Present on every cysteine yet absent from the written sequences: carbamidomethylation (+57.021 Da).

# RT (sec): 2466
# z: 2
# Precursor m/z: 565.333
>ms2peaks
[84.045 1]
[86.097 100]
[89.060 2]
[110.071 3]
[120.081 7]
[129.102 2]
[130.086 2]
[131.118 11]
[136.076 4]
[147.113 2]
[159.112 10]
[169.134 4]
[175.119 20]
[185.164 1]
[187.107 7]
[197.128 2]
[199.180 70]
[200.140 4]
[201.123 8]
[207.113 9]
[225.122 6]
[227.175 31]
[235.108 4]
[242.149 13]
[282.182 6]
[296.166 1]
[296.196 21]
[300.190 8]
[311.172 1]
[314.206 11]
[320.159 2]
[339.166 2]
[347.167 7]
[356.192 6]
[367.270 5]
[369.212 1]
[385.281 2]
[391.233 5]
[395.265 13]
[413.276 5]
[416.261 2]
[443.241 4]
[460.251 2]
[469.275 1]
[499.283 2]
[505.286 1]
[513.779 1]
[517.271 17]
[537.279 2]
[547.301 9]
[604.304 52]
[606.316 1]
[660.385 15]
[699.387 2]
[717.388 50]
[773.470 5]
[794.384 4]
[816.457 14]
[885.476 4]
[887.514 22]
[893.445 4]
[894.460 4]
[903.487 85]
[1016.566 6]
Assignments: 86.097 = imm L/I | 159.112 = internal SV-CO | 175.119 = y1 | 187.107 = internal SV | 199.180 = a2 | 201.123 = internal LS | 227.175 = b2 | 282.182 = internal LSV-H2O | 296.196 = b3-H2O | 300.190 = internal LSV | 314.206 = b3 | 347.167 = y3 | 385.281 = a4 | 395.265 = b4-H2O | 413.276 = b4 | 443.241 = y9-H2O 2+ | 460.251 = y4 | 517.271 = y5 | 604.304 = y6 | 717.388 = y7 | 816.457 = y8 | 885.476 = y9-H2O | 903.487 = y9 | 1016.566 = y10
Putative peptide: LLSVLSGLGDR (0.99)
PTMs: none; Molecular formula: C49H88N14O16; Intensity explained: 76%; Bonds covered: 9 of 10; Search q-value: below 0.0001; Protein match: GH26 domain-containing protein (NEZAVI_LOCUS687, A0A9P0E6F0); Taxon: Nezara viridula

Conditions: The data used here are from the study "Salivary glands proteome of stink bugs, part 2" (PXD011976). Source species: Nezara viridula. Salivary gland proteomes of two phytophagous stink bugs, the invasive brown marmorated stink bug and the native southern green stink bug, were characterised by LC-MS/MS to compare salivary protein functions relevant to plant-insect interactions. This part of the dataset holds the southern green stink bug sample. Sample details: material: salivary glands; sex and stage: mature female; extract: soluble protein extract, trypsin digest. Proteolysis: trypsin. The instrument in this experiment was Q Exactive Plus.